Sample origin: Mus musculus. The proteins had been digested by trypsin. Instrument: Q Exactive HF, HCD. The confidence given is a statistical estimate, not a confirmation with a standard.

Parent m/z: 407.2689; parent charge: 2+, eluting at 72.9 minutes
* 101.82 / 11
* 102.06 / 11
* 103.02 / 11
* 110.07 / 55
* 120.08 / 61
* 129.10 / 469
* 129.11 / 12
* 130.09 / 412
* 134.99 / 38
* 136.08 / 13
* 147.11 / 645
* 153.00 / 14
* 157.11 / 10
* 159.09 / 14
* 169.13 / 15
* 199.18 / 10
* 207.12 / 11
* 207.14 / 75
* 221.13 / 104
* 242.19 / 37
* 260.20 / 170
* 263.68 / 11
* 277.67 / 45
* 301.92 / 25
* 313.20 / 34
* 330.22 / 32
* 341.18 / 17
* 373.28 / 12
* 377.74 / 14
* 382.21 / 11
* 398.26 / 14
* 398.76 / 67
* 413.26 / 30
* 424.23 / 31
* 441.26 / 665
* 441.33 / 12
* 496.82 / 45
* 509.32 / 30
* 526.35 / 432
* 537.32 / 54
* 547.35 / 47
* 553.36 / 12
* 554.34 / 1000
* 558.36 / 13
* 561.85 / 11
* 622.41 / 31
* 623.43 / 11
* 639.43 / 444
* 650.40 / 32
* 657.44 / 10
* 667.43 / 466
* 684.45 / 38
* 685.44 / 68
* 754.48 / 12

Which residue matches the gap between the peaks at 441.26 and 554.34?
That is a gap of 113.08, so it matches leucine or isoleucine (L/I) (residue mass 113.08).

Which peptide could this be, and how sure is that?
  RVGQLLK: 0.95

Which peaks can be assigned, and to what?
129.10 -> y1-H2O; 129.11 -> a1; 130.09 -> y1-NH3; 147.11 -> y1; 221.13 -> b4^2+; 242.19 -> y2-H2O; 260.20 -> y2; 277.67 -> b5^2+; 313.20 -> b3; 373.28 -> y3; 398.26 -> precursor-H2O^2+; 398.76 -> precursor-NH3^2+; 413.26 -> a4; 424.23 -> b4-NH3; 441.26 -> b4; 526.35 -> a5; 537.32 -> b5-NH3; 554.34 -> b5; 558.36 -> y5; 639.43 -> a6; 650.40 -> b6-NH3; 667.43 -> b6

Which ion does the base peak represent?
The annotation at m/z 554.34 is b5, which stands for the first 5 residues (RVGQL), charge 1+.